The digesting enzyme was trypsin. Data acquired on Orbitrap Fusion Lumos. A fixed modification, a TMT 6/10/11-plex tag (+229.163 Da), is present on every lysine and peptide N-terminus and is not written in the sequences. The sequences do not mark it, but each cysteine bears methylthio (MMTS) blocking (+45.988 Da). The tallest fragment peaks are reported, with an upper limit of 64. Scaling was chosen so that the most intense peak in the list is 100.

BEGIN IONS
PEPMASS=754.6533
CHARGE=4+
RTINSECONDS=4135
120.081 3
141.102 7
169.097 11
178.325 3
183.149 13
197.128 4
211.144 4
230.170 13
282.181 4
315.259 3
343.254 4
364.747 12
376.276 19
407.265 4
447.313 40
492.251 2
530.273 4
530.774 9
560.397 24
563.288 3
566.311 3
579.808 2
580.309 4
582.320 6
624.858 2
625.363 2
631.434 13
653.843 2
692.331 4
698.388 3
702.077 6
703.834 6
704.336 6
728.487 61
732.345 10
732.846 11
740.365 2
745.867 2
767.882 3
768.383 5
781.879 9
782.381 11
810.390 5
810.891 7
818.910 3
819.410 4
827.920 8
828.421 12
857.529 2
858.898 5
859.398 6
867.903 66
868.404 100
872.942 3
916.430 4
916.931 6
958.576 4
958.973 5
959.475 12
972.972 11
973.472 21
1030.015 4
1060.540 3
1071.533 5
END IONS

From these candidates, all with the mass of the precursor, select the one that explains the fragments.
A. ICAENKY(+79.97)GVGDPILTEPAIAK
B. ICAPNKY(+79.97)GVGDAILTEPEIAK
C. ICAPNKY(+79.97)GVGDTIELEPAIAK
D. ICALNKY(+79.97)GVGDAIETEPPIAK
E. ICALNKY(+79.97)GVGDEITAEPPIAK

Candidate A: ICAENKY(+79.97)GVGDPILTEPAIAK. Compare the matched b and y ions: 20 for A, 6 for B, 11 for C, 6 for D and 6 for E.

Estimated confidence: confident
Peak identities:
b_11^2 iso1	868.40
b_11^2	867.90
y_5	728.49
y_2	447.31
y_3	560.40
b_13^2 iso1	973.47
y_1	376.28
tag ion	230.17
PI-28 internal	183.15
y_4	631.43
y_5^2	364.75
PA internal	169.10
b_9^2 iso1	782.38
b_13^2	972.97
b_8^2 iso1	732.85
b_8^2	732.35
b_9^2	781.88
PA-28 internal	141.10
b_10^2 iso1	810.89
b_7^2 iso1	704.34
b_12^2 iso1	916.93
b_11-17^2	859.40
b_6^2	582.32
b_7^2	703.83
b_15-17^2	1071.53
b_10^2	810.39
b_11-18^2	858.90
b_1	343.25
y_7	958.58
b_12^2	916.43
PI internal	211.14
PAI internal	282.18
b_4	692.33
b_3	563.29
a_1	315.26
y_6	857.53
b_2	492.25